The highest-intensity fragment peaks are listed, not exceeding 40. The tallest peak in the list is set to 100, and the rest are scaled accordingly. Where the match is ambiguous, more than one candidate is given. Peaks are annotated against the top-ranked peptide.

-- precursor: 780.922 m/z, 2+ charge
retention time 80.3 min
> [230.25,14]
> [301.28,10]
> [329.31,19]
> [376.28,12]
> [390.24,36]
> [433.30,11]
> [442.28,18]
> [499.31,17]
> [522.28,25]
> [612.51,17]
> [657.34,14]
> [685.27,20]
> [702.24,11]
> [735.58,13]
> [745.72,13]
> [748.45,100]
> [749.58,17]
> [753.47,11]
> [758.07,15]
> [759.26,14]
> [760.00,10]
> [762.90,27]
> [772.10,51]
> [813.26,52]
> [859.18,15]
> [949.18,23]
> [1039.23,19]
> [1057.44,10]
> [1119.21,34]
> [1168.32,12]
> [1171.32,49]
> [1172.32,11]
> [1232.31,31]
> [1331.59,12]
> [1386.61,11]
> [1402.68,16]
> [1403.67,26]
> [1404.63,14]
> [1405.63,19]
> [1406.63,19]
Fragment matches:
a_1	301.28
b_1	329.31
y_3	390.24
b_2	442.28
b_3	499.31
b_4	612.51
p-H2O^2	772.10
y_8	949.18
y_10	1119.21
b_9	1171.32
b_9 isotope	1172.32
y_11	1232.31
b_11	1386.61
Assignment: [TMT6plex]-VIGIGC[Carbamidomethyl]NLDSQR (prob. 99%)
Elemental formula: C62[13C]4H114N19[15N]O21S; Share of listed intensity explained: 38%; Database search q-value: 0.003; Protein: Ubiquitin-conjugating enzyme E2 variant 3 (UEVLD, Q8IX04); Position in protein: 314-325; Protein's organism: Homo sapiens; Measured neutral mass: 1559.829 Da; Order taken from the database: G5-D9, S10-Q11

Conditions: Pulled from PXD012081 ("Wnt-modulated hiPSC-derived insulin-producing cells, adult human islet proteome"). Organism: Homo sapiens. Sample details: run type: fraction series; material: hiPSC-derived pancreatic endocrine cells and adult pancreatic islets (mixed in TMT pool); extract: basic pH reversed-phase peptide fraction. Proteins were subjected to digestion with trypsin. Spectra were acquired by CID fragmentation; the instrument was Orbitrap Fusion. Fragment m/z values are accurate only to about 0.5.